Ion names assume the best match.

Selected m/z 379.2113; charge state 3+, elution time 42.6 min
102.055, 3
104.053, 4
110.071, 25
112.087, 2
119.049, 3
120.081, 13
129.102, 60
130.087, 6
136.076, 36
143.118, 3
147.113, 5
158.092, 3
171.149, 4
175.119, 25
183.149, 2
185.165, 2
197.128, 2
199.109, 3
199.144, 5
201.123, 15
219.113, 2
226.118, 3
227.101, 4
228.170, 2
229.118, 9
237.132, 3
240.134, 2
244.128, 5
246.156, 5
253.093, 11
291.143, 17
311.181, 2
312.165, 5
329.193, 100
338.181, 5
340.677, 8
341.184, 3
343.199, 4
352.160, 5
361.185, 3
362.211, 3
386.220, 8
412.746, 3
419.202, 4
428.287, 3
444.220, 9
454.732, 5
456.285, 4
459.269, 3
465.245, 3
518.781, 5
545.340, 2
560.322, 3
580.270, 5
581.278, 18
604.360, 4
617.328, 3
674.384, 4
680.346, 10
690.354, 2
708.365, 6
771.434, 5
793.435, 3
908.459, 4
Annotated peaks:
ion	m/z
y1	175.12
y3	329.19
y4	444.22
y5	581.28
y5++	291.14
y6	680.35
y6++	340.68
y7	793.44
y8	908.46
y8++	454.73
y9++	518.78
b2	228.17
b3	343.20
b4	456.29
y1-NH3	158.09
y3-H2O	311.18
y3-NH3	312.17
a4	428.29
internal-DI-CO	201.12
internal-DI	229.12
internal-VH	237.13
internal-KD	244.13
internal-HD	253.09
internal-VHD	352.16
internal-DIVH	465.25
imm(H)	110.07
imm(R-NH3)	112.09
Call: VKDIVHDPGR - almost certain
Modifications: none
Chemical formula: C49H82N16O15
Share of listed intensity explained: 57%
Cleavages seen: 8 of 9
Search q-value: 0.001
Residues whose order the peaks leave open: P8-G9

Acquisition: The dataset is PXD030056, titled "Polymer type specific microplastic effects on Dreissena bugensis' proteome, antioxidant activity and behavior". Biological source: Dreissena rostriformis bugensis. Recorded for this sample: material: digestive gland. Digest: trypsin. Instrument = Q Exactive HF-X.